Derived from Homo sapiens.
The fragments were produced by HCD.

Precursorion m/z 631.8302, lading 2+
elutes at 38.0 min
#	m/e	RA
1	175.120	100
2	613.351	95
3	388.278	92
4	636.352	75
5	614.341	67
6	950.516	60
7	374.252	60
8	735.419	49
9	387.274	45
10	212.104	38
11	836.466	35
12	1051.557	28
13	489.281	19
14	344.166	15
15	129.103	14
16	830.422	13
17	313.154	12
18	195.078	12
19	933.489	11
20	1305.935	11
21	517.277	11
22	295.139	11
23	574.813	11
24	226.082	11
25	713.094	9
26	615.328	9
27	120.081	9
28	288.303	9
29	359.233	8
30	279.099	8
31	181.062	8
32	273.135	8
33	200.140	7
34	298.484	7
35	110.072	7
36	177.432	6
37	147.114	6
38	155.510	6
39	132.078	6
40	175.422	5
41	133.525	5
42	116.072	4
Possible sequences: {"NPTNTVFDAKR": "high"}
Modifications: none | Monoisotopic mass: 1261.6415 Da | Mass error: +3.4 ppm | Intensity explained: 54% | Bonds covered: 9 of 10 | From protein: Heat shock cognate 71 kDa protein (HSPA8, P11142) | Organism: Homo sapiens | Measured neutral mass: 1261.646 Da
Matched peaks: 120.081 -> imm F | 175.120 -> y1 | 195.078 -> b2-NH3 | 200.140 -> AK internal | 212.104 -> b2 | 295.139 -> b3-H2O | 313.154 -> b3 | 374.252 -> y3 | 489.281 -> y4 | 517.277 -> y9-H2O^2+ | 574.813 -> y10^2+ | 636.352 -> y5 | 735.419 -> y6 | 836.466 -> y7 | 933.489 -> y8-NH3 | 950.516 -> y8 | 1051.557 -> y9